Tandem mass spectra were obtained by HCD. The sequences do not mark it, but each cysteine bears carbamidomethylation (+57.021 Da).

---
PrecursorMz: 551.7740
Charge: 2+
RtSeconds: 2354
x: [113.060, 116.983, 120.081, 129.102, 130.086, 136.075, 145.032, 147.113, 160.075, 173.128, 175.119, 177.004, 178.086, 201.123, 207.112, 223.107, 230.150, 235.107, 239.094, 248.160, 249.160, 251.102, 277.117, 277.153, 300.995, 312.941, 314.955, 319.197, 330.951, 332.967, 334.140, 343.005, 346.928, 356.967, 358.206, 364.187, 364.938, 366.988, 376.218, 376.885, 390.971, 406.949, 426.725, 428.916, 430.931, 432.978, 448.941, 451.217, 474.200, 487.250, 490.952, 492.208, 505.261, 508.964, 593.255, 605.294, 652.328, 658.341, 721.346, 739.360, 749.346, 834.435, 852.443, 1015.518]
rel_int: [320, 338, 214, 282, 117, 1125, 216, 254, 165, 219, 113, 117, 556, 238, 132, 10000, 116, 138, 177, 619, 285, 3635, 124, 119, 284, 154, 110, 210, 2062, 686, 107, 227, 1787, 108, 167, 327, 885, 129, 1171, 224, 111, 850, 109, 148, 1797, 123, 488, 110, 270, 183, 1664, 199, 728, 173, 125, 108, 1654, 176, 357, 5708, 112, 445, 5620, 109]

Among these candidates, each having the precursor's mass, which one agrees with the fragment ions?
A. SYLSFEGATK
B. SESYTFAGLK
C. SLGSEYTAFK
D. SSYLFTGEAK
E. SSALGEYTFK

A. Number of matched b and y ions: 12 for A, 2 for B, 3 for C, 5 for D and 2 for E.

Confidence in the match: very strong, 99%
Peak labels:
ion	m/z
y(1)	147.113
y(2)	248.160
y(3)	319.197
y(4)	376.218
y(5)	505.261
y(6)	652.328
y(7)	739.360
y(8)	852.443
y(8)^2+	426.725
b(2)	251.102
b(3)	364.187
b(4)	451.217
y(1)-18	129.102
y(1)-17	130.086
y(2)-18	230.150
y(4)-18	358.206
y(5)-18	487.250
y(7)-18	721.346
y(8)-18	834.435
a(2)	223.107
int. LS-28	173.128
int. LS	201.123
int. SF-28	207.112
int. SF	235.107
int. YL-28	249.160
int. FE	277.117
int. YL	277.153
int. FEG	334.140
imm. F	120.081
imm. Y	136.075